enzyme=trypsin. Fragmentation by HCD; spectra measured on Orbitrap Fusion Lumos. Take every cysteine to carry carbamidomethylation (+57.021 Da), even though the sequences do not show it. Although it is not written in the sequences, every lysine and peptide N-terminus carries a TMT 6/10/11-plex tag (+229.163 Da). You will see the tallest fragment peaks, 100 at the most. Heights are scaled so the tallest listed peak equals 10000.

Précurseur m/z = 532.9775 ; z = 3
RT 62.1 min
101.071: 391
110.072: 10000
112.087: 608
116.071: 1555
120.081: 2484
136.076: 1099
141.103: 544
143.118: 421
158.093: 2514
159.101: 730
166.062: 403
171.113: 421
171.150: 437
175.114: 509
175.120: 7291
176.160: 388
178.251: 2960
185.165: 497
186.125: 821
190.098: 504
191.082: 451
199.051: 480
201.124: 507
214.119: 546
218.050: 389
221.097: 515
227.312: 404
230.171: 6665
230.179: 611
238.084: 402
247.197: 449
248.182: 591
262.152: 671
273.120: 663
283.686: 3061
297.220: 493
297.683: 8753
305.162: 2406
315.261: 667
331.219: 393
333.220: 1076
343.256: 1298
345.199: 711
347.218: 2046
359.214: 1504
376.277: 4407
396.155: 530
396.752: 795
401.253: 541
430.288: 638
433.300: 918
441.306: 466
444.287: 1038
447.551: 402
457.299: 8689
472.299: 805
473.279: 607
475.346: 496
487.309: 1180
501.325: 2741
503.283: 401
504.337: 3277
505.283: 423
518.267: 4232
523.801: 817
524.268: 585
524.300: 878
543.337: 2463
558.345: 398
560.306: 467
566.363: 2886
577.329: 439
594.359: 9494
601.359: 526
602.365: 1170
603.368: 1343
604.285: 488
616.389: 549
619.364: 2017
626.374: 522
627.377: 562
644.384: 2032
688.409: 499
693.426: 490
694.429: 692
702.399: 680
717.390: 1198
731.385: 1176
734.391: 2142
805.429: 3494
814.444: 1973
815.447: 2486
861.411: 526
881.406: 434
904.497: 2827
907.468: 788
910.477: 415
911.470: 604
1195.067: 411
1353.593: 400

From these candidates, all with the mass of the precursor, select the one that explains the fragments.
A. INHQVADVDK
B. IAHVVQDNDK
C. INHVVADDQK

Candidate C.

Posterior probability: 99%
Peaks accounted for: imm Q at 101.071, imm H at 110.072, internal VA-CO at 143.118, internal VA at 171.113, whole tag at 230.171, b(3)++ at 297.683, a(1)+ at 315.261, b(1)+ at 343.256, b(4)++ at 347.218, y(1)+ at 376.277, b(5)++ at 396.752, b(2)+ at 457.299, y(2)-NH3+ at 487.309, y(2)+ at 504.337, a(3)+ at 566.363, b(3)-NH3+ at 577.329, b(3)+ at 594.359, y(3)-H2O+ at 601.359, y(3)+ at 619.364, b(4)+ at 693.426, y(4)+ at 734.391, y(5)+ at 805.429, y(6)+ at 904.497